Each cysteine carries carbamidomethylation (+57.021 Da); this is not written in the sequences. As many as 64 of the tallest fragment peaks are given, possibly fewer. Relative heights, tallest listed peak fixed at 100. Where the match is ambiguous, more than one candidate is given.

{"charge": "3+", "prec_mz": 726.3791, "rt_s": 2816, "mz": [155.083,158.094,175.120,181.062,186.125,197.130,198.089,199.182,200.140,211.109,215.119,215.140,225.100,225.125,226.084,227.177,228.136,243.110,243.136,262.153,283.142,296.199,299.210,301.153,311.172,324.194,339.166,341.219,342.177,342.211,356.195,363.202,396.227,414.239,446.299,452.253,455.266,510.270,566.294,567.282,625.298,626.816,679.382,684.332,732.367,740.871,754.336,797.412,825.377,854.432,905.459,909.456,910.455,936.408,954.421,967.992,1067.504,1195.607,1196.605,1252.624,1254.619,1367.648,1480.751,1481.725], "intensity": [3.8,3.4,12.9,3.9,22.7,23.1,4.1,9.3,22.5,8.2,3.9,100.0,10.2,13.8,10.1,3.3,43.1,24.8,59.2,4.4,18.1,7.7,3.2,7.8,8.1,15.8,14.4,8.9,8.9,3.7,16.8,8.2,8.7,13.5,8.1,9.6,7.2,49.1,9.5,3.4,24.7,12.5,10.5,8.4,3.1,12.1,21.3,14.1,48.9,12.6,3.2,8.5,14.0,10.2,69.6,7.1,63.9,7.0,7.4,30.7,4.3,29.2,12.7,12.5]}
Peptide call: ELVQNLLDGKIEAEDFTSR
Confidence in the match: firm
Molecular formula: C94H153N25O34 | Calculated mass: 2176.1012 Da | Precursor error: +6.6 ppm | Bonds covered: 16 of 18 | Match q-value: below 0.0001 | Protein match: Transcription initiation factor TFIID subunit 4 (TAF4, O00268) | Residues: 622-640 | Taxon: Homo sapiens | Neutral mass: 2176.115 Da
Interpreted peaks: [(158.094, "y1-NH3"), (175.120, "y1"), (186.125, "internal GK"), (199.182, "internal LL-CO"), (200.140, "internal VQ-CO"), (215.140, "a2"), (225.125, "b2-H2O"), (227.177, "internal LL"), (228.136, "internal VQ"), (243.110, "internal QN"), (243.136, "b2"), (262.153, "y2"), (299.210, "internal GKI"), (301.153, "internal DGK"), (324.194, "b3-H2O"), (341.219, "internal LVQ"), (342.177, "internal VQN"), (356.195, "internal QNL"), (363.202, "y3"), (414.239, "internal LDGK"), (452.253, "b4-H2O"), (455.266, "internal LVQN"), (510.270, "y4"), (566.294, "b5-H2O"), (567.282, "b5-NH3"), (625.298, "y5"), (626.816, "y11^2"), (679.382, "b6-H2O"), (684.332, "y12^2"), (732.367, "y13-NH3^2"), (740.871, "y13^2"), (754.336, "y6"), (797.412, "y14^2"), (825.377, "y7"), (854.432, "y15^2"), (909.456, "y16-H2O^2"), (936.408, "y8-H2O"), (954.421, "y8"), (967.992, "y17^2"), (1067.504, "y9"), (1195.607, "y10"), (1196.605, "y10 13C"), (1252.624, "y11"), (1367.648, "y12"), (1480.751, "y13")]

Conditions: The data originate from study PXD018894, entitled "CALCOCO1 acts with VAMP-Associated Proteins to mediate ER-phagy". The sample analysed here came from Homo sapiens. The sample: strain: Flp-In T-REx HEK293; material: cell lysate; genotype: stable expression of EGFP-CALCOCO1; treatment: bait: EGFP-CALCOCO1; extract: GFP immunoprecipitate. Proteolysis was carried out with trypsin. Spectra from Q Exactive, fragmentation method HCD.